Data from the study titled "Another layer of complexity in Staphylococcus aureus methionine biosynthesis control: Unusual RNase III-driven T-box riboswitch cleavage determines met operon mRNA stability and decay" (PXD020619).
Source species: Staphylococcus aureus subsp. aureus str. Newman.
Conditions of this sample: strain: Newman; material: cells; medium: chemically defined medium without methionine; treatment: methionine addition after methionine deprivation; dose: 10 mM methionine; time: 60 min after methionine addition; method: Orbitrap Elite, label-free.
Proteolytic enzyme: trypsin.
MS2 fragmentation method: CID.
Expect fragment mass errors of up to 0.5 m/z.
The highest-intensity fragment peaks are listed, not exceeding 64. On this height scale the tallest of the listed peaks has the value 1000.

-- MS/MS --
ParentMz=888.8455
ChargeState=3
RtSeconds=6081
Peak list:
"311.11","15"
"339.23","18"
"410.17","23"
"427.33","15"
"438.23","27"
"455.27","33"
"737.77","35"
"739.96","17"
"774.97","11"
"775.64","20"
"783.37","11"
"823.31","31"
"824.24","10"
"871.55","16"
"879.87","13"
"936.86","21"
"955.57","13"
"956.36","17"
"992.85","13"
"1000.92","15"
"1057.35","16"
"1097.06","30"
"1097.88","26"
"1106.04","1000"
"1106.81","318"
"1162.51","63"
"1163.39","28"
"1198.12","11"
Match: VGNALPLQNIPVGTVVHNIELK(cam)PGK
Confidence in the match: 20%
Competing matches: VGNALPLQNIPVGTVVHNIE(cam)LKPGK - 10%; VGNALPLQNIPVGTVVH(cam)NIELKPGK - 5%
Positional isomers that this scan does not fully resolve.
Neutral mass: 2663.515 Da
Peak labels for the first candidate: 438.23 -> b5-NH3, 455.27 -> b5, 936.86 -> y17++, 1106.04 -> y20++, 1162.51 -> y21++